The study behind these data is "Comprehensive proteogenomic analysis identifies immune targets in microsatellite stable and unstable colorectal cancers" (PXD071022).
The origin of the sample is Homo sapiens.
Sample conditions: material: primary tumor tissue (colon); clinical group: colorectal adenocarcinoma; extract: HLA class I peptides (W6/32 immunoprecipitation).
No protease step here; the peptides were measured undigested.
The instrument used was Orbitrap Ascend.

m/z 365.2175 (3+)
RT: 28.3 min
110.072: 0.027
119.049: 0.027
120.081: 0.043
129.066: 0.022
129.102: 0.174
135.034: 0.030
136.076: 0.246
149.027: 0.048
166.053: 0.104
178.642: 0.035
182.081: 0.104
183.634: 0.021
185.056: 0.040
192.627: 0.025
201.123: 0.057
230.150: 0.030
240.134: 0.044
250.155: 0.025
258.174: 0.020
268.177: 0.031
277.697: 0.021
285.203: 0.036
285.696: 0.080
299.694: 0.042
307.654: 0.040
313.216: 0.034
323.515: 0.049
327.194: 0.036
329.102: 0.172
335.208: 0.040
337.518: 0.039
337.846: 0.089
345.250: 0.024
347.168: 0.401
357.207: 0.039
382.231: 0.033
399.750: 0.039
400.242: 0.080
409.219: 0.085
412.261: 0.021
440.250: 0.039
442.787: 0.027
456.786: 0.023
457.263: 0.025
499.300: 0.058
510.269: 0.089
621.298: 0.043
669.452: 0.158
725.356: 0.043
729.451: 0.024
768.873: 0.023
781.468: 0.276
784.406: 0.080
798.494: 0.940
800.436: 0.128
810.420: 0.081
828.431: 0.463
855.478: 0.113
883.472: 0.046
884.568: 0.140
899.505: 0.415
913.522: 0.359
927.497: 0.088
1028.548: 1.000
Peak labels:
136.076 Imm-Y
182.081 y1
183.634 b3-18(2+)
250.155 b4(2+)
268.177 b2-17
285.203 b2
400.242 b7(2+)
456.786 b8(2+)
499.300 b4
781.468 b7-18
Hits:
* RKVDTKALY | 90%
Backbone bonds with an ion: 4 of 8